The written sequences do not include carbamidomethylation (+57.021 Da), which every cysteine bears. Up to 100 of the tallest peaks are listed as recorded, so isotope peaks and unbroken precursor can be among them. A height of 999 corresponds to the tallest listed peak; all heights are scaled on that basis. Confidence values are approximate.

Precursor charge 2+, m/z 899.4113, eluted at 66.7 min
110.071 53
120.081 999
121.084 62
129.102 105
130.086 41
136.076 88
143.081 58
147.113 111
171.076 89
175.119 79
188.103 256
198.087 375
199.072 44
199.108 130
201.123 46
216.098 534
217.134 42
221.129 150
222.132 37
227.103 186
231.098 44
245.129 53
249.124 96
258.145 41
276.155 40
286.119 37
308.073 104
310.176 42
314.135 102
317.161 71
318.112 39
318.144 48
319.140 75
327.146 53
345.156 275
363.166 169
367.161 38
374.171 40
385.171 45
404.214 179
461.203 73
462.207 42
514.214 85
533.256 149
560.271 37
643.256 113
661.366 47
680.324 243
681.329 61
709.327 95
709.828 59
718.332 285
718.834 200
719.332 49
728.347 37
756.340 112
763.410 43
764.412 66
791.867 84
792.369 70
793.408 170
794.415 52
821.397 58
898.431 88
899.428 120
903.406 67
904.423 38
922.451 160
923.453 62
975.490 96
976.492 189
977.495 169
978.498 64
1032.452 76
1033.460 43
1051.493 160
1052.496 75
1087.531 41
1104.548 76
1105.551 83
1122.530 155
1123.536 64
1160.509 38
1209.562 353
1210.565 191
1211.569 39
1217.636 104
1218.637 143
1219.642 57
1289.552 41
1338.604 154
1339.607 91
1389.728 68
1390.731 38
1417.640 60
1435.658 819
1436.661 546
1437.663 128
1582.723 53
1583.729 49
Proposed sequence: NTFPESAEELFEGAEK
Match probability: 99%
Next best: none close
PTMs: none; Elemental formula: C79H116N18O30; Mass error: -1.3 ppm; Bond coverage: 13 of 15; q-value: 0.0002; Neutral mass: 1796.808 Da
Interpreted peaks: 120.081 imm F, 121.084 imm F M+1, 129.102 y1-H2O, 130.086 y1-NH3, 147.113 y1, 188.103 a2, 198.087 b2-H2O, 199.072 b2-NH3, 199.108 internal PE-CO, 216.098 b2, 217.134 internal FP-CO, 221.129 internal TF-CO, 222.132 internal TF-CO M+1, 227.103 internal PE, 245.129 internal FP, 249.124 internal TF, 258.145 y2-H2O, 276.155 y2, 314.135 internal PES, 345.156 b3-H2O, 363.166 b3, 374.171 internal FPE, 385.171 internal PESA, 404.214 y4, 461.203 internal FPES, 462.207 internal FPES M+1, 514.214 internal PESAE, 533.256 y5, 643.256 internal PESAEE, 680.324 y6, 681.329 y6 M+1, 709.327 y13-H2O²⁺, 709.828 y13-H2O²⁺ M+1, 718.332 y13²⁺, 718.834 y13²⁺ M+1, 719.332 y13²⁺ M+2, 791.867 y14²⁺, 792.369 y14²⁺ M+1, 793.408 y7, 794.415 y7 M+1, 922.451 y8, 923.453 y8 M+1, 1051.493 y9, 1052.496 y9 M+1, 1122.530 y10, 1123.536 y10 M+1, 1209.562 y11, 1210.565 y11 M+1, 1211.569 y11 M+2, 1338.604 y12, 1339.607 y12 M+1, 1417.640 y13-H2O, 1435.658 y13, 1436.661 y13 M+1, 1437.663 y13 M+2, 1582.723 y14, 1583.729 y14 M+1

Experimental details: Peptides were produced with trypsin as the protease. Spectra from Orbitrap Exploris 480, fragmentation method HCD.